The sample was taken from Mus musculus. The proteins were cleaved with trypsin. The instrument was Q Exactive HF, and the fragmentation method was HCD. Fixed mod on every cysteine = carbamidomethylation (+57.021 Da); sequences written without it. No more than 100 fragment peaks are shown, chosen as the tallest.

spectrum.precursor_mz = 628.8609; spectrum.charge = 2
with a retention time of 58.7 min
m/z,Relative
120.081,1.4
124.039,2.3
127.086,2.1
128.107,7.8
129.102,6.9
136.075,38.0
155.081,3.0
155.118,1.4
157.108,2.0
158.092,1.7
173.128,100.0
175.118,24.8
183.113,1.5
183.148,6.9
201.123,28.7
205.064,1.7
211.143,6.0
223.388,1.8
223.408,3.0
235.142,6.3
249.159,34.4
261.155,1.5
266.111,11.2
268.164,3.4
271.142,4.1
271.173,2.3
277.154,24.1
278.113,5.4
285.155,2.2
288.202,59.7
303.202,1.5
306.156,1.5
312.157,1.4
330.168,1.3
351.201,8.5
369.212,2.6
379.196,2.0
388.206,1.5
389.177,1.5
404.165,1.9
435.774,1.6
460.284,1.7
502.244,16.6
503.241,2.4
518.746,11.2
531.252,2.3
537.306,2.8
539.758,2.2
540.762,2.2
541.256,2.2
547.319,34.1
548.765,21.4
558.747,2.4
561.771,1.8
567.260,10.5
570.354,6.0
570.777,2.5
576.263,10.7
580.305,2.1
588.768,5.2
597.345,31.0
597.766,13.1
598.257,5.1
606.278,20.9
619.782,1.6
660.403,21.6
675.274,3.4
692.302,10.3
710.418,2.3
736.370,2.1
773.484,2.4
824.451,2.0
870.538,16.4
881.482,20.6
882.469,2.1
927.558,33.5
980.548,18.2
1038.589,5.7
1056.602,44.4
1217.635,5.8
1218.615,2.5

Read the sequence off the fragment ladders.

The neutral mass calculated from the precursor m/z 628.8609 and charge 2+ is 1255.707 Da.

y ions read from the C-terminal end; the starting point is water plus a proton (19.018):
y1 175.118: +156.100 = R
y2 288.202: +113.084 = L/I
y4 460.284: +172.082 = perhaps A + T (order unknown)
y5 547.319: +87.035 = S
y6 660.403: +113.084 = L/I
y7 773.484: +113.081 = L/I
y8 870.538: +97.054 = P
y9 927.558: +57.020 = G
y10 1056.602: +129.044 = E
How far from the last y ion to MH+? 200.11 = perhaps L/I + S, or T + V (order unknown)

Start at 1.007 (a proton) and follow the b series from the N-terminus:
b2 201.123: +200.116 = perhaps L/I + S, or T + V (order unknown)
b3 330.168: +129.045 = E

From these steps alone: [200.116 Da]EGPLLS[172.082 Da]LR. Each L may be isoleucine.

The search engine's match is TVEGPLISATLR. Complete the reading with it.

Gap 200.116 -> TV (200.116)
Gap 172.082 -> AT (172.085)
Its calculated mass is 1255.714 Da, and the precursor gives 1255.707.

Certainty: confident, 99%
Ion assignments:
127.086  int. GP-CO
155.081  int. GP
157.108  y1-H2O
158.092  y1-NH3
173.128  a2
175.118  y1
183.113  b2-H2O
183.148  int. PL-CO
201.123  b2
211.143  int. PL
268.164  int. GPL
271.173  y2-NH3
288.202  y2
312.157  b3-H2O
330.168  b3
435.774  y8 2+
460.284  y4
547.319  y5
660.403  y6
773.484  y7
870.538  y8
927.558  y9
1038.589  y10-H2O
1056.602  y10